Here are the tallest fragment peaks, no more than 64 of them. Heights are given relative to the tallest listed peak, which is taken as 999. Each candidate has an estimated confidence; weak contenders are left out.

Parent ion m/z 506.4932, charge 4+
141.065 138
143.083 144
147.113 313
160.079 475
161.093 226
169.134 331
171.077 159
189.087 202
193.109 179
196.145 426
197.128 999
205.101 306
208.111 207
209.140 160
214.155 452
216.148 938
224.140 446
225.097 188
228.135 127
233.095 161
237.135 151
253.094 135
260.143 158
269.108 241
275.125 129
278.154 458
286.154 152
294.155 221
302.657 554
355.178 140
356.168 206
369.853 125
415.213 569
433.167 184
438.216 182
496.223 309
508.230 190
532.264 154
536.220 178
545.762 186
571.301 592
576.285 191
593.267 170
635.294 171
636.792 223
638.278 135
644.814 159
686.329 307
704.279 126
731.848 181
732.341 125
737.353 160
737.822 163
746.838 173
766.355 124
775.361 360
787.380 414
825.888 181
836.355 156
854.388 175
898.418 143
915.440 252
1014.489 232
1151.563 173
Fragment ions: y1 = 147.113 | int(TS-28) = 161.093 | int(TS-18) = 171.077 | int(TS) = 189.087 | int(MT-28) = 205.101 | y3^2 = 208.111 | int(HV-28) = 209.140 | a2 = 214.155 | b2-18 = 224.140 | int(SH) = 225.097 | int(VQ) = 228.135 | int(MT) = 233.095 | int(HV) = 237.135 | y2-18 = 260.143 | int(HM) = 269.108 | int(HH) = 275.125 | y2 = 278.154 | y5^2 = 286.154 | int(GVH) = 294.155 | b3-18 = 355.178 | b3-17 = 356.168 | y3 = 415.213 | b9-18^2 = 496.223 | b10-18^2 = 545.762 | y5 = 571.301 | y10^2 = 576.285 | y11^2 = 644.814 | y6 = 686.329 | y13^2 = 731.848 | b14-17^2 = 746.838 | y14-18^2 = 766.355 | y14^2 = 775.361 | y7 = 787.380 | y15^2 = 825.888 | b8-18 = 854.388 | y8-17 = 898.418 | y8 = 915.440 | y10 = 1151.563
Candidates, best first:
#1 QLMTSSSHHVQTDGVHMK | 99%
Mods: none
Cleavages seen: 12 of 17
From protein: ATP-dependent RNA helicase (EmuJ_000545600, A0A068Y0A4)
Observed mass: 2021.944 Da
Residues the ladder does not order: Q1-M3, H9-V10, G14-V15

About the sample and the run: Sample origin: Echinococcus multilocularis. Experimental condition: material: metacestode vesicle tissue; method: nanoLC C18, Q Exactive, data-dependent label-free. Digestion protease: trypsin. Frag. method: HCD.